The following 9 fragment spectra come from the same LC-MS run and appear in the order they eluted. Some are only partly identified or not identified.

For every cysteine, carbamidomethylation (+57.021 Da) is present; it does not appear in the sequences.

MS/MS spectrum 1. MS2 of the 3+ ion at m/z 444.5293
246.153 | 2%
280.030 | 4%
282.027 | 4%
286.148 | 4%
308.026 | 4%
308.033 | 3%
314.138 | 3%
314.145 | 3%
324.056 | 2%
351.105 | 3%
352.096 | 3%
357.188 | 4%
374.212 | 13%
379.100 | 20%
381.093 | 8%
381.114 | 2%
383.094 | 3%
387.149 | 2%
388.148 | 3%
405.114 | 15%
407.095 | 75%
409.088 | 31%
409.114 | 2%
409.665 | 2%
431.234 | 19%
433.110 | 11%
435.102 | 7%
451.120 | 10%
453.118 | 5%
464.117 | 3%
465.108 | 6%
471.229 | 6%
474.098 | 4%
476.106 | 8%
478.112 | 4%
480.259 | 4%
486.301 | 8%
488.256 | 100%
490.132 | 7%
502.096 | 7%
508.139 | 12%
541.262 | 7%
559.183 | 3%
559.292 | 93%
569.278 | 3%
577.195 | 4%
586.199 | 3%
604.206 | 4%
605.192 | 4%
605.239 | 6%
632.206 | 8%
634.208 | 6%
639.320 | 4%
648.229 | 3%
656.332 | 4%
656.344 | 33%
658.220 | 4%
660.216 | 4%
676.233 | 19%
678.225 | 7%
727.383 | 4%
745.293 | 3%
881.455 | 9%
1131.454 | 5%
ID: not identified

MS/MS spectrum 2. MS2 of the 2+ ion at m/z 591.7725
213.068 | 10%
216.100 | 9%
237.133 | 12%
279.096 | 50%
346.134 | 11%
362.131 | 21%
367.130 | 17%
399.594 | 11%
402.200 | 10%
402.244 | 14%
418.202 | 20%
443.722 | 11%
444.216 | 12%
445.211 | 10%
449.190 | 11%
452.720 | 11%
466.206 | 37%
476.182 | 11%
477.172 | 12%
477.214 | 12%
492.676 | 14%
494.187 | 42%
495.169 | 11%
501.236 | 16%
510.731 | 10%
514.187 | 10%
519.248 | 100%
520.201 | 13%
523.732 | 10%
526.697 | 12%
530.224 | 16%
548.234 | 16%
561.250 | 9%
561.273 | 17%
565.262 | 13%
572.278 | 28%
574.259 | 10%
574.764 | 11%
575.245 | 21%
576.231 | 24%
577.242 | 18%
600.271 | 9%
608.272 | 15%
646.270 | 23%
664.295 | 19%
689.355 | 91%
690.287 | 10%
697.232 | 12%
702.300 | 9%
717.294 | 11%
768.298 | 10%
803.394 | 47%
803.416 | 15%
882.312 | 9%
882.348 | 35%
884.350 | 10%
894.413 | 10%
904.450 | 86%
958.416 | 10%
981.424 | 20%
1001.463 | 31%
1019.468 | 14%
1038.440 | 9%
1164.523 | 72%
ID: not identified

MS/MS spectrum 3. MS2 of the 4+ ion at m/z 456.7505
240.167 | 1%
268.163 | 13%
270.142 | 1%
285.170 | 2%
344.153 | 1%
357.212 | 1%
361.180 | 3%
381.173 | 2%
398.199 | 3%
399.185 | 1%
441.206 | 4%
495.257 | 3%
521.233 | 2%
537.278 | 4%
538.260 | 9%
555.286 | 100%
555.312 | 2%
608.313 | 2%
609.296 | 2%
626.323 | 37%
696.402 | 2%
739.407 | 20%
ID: no peptide assigned

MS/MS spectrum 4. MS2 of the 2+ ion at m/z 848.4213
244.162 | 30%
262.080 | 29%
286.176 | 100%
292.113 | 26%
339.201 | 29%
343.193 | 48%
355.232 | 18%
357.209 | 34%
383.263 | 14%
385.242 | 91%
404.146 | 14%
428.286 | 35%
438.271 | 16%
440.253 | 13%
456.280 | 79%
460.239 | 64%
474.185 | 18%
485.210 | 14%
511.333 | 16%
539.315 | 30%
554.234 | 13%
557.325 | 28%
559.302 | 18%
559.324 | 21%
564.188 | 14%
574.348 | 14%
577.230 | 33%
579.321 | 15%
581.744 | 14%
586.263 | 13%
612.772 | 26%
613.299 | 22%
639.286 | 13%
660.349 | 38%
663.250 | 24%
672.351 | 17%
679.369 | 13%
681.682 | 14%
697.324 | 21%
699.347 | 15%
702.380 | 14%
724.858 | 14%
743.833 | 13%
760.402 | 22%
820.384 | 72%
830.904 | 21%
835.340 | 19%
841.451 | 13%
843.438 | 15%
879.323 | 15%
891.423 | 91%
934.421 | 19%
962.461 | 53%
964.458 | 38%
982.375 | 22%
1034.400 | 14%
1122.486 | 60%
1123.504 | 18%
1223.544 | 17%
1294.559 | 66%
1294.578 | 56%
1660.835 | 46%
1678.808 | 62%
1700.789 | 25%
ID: no confident match

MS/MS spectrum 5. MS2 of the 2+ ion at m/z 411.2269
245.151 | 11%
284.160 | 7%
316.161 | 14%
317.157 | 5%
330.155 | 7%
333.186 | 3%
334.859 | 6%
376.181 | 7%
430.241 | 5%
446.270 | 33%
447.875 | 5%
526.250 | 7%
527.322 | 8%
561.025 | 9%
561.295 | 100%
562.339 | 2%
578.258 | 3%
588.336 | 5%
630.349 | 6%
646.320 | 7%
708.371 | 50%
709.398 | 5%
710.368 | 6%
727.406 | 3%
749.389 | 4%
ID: LFDLTGR (likely)
Interpreted peaks: 561.295 (y5), 708.371 (y6), 446.270 (y4), 316.161 (y3-NH3), 376.181 (b3), 333.186 (y3)

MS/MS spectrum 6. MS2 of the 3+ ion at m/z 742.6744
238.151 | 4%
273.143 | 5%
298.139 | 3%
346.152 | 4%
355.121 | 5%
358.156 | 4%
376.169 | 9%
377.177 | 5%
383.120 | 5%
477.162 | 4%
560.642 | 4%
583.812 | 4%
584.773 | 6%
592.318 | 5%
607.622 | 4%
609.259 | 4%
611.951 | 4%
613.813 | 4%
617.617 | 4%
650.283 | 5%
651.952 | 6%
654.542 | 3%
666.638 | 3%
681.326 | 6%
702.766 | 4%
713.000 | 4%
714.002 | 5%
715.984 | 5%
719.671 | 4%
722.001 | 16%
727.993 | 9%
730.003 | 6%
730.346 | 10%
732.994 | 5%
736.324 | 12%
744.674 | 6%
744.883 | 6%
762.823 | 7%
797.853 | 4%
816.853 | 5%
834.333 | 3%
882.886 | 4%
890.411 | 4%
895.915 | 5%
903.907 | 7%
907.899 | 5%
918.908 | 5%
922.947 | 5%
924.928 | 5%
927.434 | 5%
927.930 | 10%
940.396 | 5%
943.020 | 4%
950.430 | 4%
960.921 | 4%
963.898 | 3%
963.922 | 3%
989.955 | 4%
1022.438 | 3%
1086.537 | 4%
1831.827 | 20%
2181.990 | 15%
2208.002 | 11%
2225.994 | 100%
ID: unidentified

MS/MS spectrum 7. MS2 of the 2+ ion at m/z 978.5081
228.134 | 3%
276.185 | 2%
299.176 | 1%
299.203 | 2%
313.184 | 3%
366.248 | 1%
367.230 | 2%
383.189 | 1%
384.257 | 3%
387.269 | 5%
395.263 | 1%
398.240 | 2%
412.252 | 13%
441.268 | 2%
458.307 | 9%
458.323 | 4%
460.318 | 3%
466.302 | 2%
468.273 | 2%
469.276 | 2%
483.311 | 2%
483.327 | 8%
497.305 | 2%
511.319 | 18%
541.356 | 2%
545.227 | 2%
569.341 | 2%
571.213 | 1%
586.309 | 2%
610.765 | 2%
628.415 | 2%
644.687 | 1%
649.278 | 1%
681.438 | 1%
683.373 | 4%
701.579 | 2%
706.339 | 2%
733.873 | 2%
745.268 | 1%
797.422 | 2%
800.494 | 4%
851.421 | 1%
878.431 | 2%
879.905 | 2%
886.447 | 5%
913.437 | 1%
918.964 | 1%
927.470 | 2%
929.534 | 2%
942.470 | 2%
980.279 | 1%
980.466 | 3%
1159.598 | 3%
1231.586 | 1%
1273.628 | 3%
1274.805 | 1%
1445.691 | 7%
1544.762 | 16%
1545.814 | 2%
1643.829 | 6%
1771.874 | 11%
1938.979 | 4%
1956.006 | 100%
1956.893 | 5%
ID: not identified
Part of the spectrum fits: ALAGVTGDNDDQTAGIAIVR (2+, m/z 979.01): 313.184 (b4), 387.269 (y3), 458.307 (y4), 628.415 (y6), 800.494 (y8)

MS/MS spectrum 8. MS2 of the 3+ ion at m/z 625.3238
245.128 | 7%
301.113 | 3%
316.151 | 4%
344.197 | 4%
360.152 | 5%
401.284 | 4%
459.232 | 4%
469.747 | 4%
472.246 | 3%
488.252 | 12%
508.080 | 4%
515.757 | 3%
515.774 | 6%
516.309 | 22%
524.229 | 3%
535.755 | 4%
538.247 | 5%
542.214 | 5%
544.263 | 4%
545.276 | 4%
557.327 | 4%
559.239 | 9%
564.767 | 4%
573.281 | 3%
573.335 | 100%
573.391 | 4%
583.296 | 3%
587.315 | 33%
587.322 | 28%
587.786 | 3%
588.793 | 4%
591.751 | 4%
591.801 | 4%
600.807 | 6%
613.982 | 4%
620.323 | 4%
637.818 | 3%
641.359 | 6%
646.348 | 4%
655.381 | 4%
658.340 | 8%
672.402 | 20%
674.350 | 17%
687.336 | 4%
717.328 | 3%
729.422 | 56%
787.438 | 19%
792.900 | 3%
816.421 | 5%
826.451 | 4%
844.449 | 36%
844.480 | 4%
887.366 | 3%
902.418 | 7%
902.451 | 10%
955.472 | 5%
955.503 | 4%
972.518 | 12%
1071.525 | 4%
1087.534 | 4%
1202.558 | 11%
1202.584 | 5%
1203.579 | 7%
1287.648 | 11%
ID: no peptide assigned

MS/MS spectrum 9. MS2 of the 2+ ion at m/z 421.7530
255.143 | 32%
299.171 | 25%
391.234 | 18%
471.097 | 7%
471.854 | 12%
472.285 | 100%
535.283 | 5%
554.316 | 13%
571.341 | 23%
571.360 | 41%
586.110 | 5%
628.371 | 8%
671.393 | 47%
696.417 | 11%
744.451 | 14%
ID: TGLVTPVR (possible)
Interpreted peaks: 472.285 (b5), 571.360 (y5)

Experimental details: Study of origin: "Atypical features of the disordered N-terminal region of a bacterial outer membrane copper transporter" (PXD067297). Biological source: Caulobacter vibrioides NA1000. Sample details: strain: NA1000; medium: PYE. Digestion protease: trypsin. Recorded on timsTOF Pro.